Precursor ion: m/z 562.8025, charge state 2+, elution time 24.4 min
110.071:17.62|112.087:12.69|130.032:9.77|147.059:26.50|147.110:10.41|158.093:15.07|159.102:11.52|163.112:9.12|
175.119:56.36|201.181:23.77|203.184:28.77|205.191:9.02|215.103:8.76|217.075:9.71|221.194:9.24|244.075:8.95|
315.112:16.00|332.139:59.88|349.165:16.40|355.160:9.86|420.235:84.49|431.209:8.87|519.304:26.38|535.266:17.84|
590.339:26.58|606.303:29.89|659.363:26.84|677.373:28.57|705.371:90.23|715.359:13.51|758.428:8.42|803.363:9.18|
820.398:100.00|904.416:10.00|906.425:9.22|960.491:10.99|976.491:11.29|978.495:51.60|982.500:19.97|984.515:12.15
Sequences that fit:
#1 [iTRAQ8plex]-DVASVC[Propionamide]R (fairly high)
Molecular formula: C39[13C]7H81N14[15N]O15S
Calculated mass: 1123.5962 Da
Precursor error: -5.2 ppm
Share of listed intensity explained: 53%
Backbone bonds with an ion: 6 of 6
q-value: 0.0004
Stretches of unproven order: none
Peak annotations: 705.37 -> y(6), 420.24 -> b(1), 332.14 -> y(2)-NH3, 175.12 -> y(1), 606.30 -> y(5), 677.37 -> b(4), 659.36 -> b(4)-H2O, 590.34 -> b(3), 519.30 -> b(2), 535.27 -> y(4), 349.17 -> y(2), 158.09 -> y(1)-NH3, 112.09 -> immonium R-NH3, 431.21 -> y(3)-NH3, 758.43 -> b(5)-H2O

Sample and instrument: In terms of species, the sample is from Capra hircus. Sample conditions: strain: Anhui white goat; material: ovary; itraq mix: prepubertal and pubertal ovaries. Proteins were proteolysed with trypsin. Measurements were performed with Q Exactive HF as the instrument.